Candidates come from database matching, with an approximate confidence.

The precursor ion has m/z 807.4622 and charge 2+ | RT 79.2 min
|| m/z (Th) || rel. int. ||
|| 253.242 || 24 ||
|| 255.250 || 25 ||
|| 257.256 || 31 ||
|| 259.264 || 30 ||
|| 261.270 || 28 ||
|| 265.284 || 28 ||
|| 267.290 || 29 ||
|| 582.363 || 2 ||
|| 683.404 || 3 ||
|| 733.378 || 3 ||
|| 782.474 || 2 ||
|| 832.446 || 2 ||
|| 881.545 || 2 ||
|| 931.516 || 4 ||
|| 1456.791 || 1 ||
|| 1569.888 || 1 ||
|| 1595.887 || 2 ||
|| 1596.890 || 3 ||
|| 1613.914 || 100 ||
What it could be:
1. (tmtpro)-AQNDVVTMK(tmtpro) 90%
Chemical formula: C57[13C]14H122N14[15N]4O21S
Bonds covered: 4 of 8
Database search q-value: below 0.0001
Source protein: B-cell receptor-associated protein (Bcap29, A0A9J7GY77)
Residues: 201-209
Organism: Cricetulus griseus
Neutral mass: 1612.910 Da
Ion assignments:
y2: 582.363
y3: 683.404
b4: 733.378
y4: 782.474
b5: 832.446
y5: 881.545
b6: 931.516
p: 1613.914

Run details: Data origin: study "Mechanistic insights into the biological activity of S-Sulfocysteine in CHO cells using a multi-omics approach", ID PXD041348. Origin (species): Cricetulus griseus. Sample conditions: run type: fraction series; strain: CHO-K1 GS; material: cells; extract: tryptic peptides, high pH reversed-phase fraction; fraction: fraction 3. The digest was prepared with trypsin. Measured on timsTOF Pro.